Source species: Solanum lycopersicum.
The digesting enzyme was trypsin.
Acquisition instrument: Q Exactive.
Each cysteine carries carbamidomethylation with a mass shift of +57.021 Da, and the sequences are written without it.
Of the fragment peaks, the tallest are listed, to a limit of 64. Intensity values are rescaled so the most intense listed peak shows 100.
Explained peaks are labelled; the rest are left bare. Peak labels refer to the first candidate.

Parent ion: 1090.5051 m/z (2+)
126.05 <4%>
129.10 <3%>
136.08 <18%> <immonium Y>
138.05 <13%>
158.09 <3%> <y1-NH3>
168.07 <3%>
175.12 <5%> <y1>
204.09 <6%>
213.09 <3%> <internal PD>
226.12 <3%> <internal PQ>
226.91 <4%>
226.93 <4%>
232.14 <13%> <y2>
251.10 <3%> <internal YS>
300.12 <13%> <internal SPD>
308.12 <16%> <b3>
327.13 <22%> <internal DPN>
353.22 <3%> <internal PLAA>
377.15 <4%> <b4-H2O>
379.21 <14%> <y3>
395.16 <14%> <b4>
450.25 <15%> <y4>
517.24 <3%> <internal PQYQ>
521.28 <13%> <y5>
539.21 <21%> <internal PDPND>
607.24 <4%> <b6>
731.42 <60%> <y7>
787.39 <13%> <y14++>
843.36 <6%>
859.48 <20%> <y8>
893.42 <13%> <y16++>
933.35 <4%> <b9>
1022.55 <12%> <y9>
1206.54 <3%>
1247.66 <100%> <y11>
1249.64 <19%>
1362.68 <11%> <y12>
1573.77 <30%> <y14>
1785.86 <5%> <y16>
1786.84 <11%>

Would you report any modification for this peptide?
No, none.

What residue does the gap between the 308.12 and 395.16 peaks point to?
Measured gap 87.04 versus residue mass 87.03: a match to serine (S).

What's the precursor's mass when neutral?
2178.996 Da, obtained as 2 × (m/z − 1.00728).

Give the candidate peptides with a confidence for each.
SGYSPDPNDPQYQPLAAFGR
P(correct): 0.99